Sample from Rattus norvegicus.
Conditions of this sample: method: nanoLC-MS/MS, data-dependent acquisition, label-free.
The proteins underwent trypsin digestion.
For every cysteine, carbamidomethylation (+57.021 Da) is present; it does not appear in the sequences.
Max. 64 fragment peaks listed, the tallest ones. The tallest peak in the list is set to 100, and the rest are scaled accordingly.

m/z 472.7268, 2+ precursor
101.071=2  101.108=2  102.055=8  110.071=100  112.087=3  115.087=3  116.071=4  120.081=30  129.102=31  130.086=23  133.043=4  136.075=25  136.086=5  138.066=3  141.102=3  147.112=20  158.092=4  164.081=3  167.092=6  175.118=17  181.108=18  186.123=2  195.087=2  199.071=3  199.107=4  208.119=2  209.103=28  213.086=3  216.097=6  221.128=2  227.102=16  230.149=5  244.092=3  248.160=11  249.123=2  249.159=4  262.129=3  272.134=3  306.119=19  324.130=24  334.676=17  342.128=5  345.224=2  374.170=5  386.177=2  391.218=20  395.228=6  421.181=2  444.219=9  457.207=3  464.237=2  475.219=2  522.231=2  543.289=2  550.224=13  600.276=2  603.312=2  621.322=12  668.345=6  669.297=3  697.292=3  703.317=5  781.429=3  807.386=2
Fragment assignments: imm(H) 110.071; y1-H2O 129.102; imm(F) 120.081; b2 209.103; b3 324.130; y1-NH3 130.086; y1 147.112; b3-H2O 306.119; a2 181.108; int. PE 227.102; b5 550.224; y5 621.322; y2 248.160; imm(E) 102.055; y3 395.228; y2-H2O 230.149; int. PEF 374.170; int. DPE 342.128; int. PE-CO 199.107; b6 697.292; int. DP 213.086; a6 669.297; b4 421.181; a5 522.231; int. PEFT 475.219; imm(K) 101.108; int. FT 249.123; y7 807.386; int. FT-CO 221.128; y5-H2O 603.312
Putative peptide: HADPEFTK
Confidence: 99%
PTMs: none
Formula: C42H61N11O14
Monoisotopic mass: 943.4399 Da
Explained intensity: 69%
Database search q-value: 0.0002
Observed mass: 943.439 Da
Order not fixed by the main ion series: none